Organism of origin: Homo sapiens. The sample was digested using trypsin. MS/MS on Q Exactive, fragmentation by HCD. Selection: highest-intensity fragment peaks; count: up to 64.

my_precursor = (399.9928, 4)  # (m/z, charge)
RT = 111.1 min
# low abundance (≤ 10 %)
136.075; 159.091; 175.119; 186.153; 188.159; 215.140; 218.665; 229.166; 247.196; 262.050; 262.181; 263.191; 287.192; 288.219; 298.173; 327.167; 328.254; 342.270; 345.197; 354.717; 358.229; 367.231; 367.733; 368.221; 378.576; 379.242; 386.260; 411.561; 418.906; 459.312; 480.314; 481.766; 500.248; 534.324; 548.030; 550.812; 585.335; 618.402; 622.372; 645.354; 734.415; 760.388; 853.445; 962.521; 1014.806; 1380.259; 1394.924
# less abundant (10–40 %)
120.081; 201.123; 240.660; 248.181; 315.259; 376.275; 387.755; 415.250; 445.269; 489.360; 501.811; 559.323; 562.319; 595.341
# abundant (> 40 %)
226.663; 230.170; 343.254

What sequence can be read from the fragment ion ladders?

The precursor has m/z 399.9928 and charge 4+, which gives a neutral mass of 1595.942 Da.

Take water plus a proton (19.018) as the start and read the y series from the C-terminus:
y1 376.275: +357.257 = K(+229.16)
y2 489.360: +113.085 = L/I
y3 618.402: +129.042 = E
Remaining mass between the last y ion and MH+: 978.55 = unidentified residues

b ions read from the N-terminal end; the starting point is a proton (1.007):
b1 343.254: +342.247 = L/I with the terminal +229.16
b2 480.314: +137.060 = H
b3 595.341: +115.027 = D

Joining the ladders at b 595.341 and y 618.402: 384.21 = unidentified residues

Combined: [TMT6plex]-LHD<gap 384.21>ELK[TMT6plex]. These steps give only the mass of each gap. Read L as L or I.

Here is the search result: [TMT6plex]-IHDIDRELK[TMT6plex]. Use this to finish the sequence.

384.21: IDR, 384.212 by calculation
The whole peptide comes to 1595.940 Da, against 1595.942 measured.

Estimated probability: 0.99
Peaks accounted for: 230.17 intact tag | 240.66 b(2)++ | 298.17 b(3)++ | 315.26 a(1) | 343.25 b(1) | 354.72 b(4)++ | 376.28 y(1) | 379.24 y(4)-NH3++ | 387.76 y(4)++ | 418.91 y(8)+++ | 445.27 y(5)++ | 480.31 b(2) | 481.77 b(6)-NH3++ | 489.36 y(2) | 500.25 internal DIDR | 501.81 y(6)++ | 550.81 y(7)-NH3++ | 559.32 y(7)++ | 595.34 b(3) | 618.40 y(3) | 962.52 b(6)-NH3